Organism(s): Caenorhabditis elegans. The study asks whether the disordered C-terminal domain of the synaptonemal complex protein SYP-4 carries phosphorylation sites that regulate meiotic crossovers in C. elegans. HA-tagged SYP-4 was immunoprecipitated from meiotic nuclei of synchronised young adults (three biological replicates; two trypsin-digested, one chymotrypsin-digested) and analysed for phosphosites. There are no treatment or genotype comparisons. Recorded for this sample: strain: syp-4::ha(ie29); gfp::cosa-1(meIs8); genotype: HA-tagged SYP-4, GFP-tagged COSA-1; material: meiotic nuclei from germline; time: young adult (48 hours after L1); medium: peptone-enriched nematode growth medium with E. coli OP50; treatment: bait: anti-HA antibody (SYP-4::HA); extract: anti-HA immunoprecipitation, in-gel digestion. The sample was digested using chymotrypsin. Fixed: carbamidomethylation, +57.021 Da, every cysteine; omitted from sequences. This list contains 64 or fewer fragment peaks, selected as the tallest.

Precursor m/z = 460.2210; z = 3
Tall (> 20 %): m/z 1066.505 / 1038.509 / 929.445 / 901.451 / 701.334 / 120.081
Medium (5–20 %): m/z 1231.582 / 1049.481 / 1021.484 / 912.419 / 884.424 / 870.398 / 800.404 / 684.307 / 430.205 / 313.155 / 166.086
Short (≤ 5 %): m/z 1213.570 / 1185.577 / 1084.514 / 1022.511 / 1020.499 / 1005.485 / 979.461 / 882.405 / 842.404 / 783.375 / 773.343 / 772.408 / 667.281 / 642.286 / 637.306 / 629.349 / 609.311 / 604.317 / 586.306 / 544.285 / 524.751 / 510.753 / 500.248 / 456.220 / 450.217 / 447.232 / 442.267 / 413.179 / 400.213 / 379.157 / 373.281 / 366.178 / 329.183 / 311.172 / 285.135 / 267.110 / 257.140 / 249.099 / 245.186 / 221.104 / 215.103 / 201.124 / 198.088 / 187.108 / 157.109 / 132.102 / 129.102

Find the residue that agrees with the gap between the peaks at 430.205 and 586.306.
Peak-to-peak difference 156.101; matches arginine (R), residue mass 156.101.

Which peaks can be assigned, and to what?
166.086 y1, 313.155 y2, 450.217 y3, 430.205 b4, 586.306 b5, 701.334 b6, 800.404 b7, 929.445 b8, 1066.505 b9, 1213.570 b10, 413.179 b4-17, 684.307 b6-17, 783.375 b7-17, 912.419 b8-17, 456.220 b8-18^2, 1049.481 b9-17, 524.751 b9-18^2, 772.408 a7, 901.451 a8, 1038.509 a9, 1185.577 a10, 187.108 int DV-28, 215.103 int DV, 249.099 int EH-18, 257.140 int HF-28, 267.110 int EH, 285.135 int HF, 366.178 int VEH, 500.248 int RDVE, 120.081 imm. F

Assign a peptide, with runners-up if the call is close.
RASDRDVEHFF
How sure: 99%

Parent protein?
Probable splicing factor, arginine/serine-rich 2 (rsp-2, Q23120), residues 12 to 22.

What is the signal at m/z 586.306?
The identity of the m/z 586.306 peak is b5: the first 5 residues (RASDR), charge 1+.